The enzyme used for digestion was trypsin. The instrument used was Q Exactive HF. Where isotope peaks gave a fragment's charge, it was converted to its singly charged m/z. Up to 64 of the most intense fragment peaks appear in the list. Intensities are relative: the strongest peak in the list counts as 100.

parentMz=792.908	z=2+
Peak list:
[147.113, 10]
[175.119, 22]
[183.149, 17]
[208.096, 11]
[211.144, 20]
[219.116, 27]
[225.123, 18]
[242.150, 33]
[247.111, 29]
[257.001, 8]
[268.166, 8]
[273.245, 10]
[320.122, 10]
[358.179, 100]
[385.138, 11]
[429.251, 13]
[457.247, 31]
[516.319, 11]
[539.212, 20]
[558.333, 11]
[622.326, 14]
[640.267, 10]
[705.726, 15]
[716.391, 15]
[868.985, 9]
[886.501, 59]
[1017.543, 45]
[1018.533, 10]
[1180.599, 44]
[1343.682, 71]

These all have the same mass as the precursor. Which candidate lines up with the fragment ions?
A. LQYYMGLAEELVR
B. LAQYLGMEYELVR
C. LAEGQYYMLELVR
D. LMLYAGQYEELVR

A, that is, LQYYMGLAEELVR. Looking at matched b and y ions, we get 8 for A, 2 for B, 2 for C and 2 for D.

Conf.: 0.99
Peaks accounted for:
mz,ion
175.119,y1
225.123,b2-17
242.150,b2
516.319,y4
716.391,y6
886.501,y8
1017.543,y9
1180.599,y10
1343.682,y11